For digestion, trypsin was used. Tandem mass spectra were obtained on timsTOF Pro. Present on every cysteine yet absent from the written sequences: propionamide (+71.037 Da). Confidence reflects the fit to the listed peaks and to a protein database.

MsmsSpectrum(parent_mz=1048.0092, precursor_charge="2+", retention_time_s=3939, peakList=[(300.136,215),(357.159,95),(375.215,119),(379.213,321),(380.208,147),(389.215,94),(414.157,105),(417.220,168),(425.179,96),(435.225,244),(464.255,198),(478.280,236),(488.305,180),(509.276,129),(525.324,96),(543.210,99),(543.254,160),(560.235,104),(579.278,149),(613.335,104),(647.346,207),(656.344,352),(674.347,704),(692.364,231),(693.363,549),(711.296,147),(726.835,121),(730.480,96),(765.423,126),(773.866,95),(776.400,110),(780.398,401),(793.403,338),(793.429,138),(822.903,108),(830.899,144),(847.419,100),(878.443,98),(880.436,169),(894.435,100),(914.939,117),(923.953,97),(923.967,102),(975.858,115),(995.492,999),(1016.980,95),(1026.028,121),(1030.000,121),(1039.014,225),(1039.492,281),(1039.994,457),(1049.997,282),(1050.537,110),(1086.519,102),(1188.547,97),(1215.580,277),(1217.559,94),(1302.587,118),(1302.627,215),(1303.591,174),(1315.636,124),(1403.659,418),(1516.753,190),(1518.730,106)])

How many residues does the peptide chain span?
Length: 20 residues.

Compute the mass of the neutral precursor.
2094.004 Da, where the mass equals 2 times (m/z − 1.00728).

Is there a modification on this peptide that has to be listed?
None.

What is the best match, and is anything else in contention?
FTSVGSITSGYSQSSQVFGR
Probability: 99%
Close rivals: none

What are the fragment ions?
y3 379.213
b4-H2O 417.220
b4 435.225
y4 478.280
b6 579.278
b7-H2O 674.347
b7 692.364
y6 693.363
y7 780.398
b8 793.403
y16++ 830.899
b9 880.436
y18-H2O++ 914.939
y18++ 923.953
y9 995.492
prec-H2O++ 1039.014
prec-NH3++ 1039.492
prec-NH3++ iso1 1039.994
y11 1215.580
y12 1302.627
b13 1315.636
y13 1403.659
y14 1516.753